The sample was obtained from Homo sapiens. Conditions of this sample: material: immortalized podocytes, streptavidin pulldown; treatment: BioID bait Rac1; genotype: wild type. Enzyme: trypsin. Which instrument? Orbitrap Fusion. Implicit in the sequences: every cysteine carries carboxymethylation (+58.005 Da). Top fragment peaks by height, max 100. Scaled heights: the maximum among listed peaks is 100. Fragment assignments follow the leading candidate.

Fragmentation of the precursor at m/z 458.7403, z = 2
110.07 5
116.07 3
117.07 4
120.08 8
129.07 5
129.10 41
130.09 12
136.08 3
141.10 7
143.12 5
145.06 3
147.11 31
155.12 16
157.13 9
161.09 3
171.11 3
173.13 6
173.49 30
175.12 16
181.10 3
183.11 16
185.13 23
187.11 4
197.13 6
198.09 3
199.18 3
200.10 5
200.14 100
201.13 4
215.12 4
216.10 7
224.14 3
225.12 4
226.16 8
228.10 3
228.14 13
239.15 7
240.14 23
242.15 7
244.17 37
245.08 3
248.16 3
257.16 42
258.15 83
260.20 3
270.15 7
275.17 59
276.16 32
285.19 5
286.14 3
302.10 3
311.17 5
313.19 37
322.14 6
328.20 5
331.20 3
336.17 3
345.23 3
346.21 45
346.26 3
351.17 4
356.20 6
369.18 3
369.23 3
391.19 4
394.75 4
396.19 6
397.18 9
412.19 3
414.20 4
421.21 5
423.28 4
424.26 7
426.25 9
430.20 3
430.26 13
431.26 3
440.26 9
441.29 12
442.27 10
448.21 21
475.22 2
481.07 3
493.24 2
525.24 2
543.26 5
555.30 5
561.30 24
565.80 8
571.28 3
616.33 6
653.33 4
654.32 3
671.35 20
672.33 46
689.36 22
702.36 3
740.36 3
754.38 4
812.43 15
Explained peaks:
y1-H2O: 129.10
y1-NH3: 130.09
y1: 147.11
a2: 200.14
b2: 228.14
y2-H2O: 258.15
y2: 276.16
LGD internal: 286.14
GDE internal: 302.10
a3: 328.20
y6-H2O^2: 336.17
b3: 356.20
y3: 391.19
QLGD internal: 414.20
y4-H2O: 430.20
y4: 448.21
y5: 561.30
y6-H2O: 671.35
y6-NH3: 672.33
y6: 689.36
Proposed peptides:
  NIQLGDEK	near certain, 98%
Modifications: none
Matched intensity: 41%
Protein match: Myotubularin-related protein 10 (MTMR10, Q9NXD2)
Species: Homo sapiens
Measured neutral mass: 915.466 Da